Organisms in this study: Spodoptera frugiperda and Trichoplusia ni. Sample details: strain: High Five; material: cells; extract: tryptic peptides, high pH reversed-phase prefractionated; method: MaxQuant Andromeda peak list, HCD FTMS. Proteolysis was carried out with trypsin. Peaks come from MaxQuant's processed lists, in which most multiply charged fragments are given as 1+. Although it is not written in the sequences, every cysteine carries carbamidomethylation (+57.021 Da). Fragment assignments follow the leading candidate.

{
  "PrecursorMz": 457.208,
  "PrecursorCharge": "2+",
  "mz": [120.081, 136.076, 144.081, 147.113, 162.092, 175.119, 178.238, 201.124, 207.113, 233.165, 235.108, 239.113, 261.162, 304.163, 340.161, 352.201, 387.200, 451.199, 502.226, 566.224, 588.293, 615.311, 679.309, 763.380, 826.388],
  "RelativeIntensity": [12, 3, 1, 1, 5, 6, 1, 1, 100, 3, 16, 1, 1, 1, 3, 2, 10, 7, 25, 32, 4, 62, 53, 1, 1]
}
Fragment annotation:
m/z 207.113: a2
m/z 615.311: y5-CH4SO
m/z 679.309: y5
m/z 566.224: y4
m/z 502.226: y4-CH4SO
m/z 235.108: b2
m/z 120.081: imm(F)
m/z 387.200: y3-CH4SO
m/z 451.199: y3
m/z 175.119: y1
m/z 233.165: internal FL-CO
m/z 340.161: y5^2+
m/z 826.388: y6
m/z 304.163: y2
m/z 261.162: internal FL
Matches: {"SFLDM(ox)ER": 0.99}
Molecular formula: C38H60N10O14S
Explained intensity: 94%
Backbone bonds with an ion: 6 of 6
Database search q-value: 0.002
Precursor neutral mass: 912.401 Da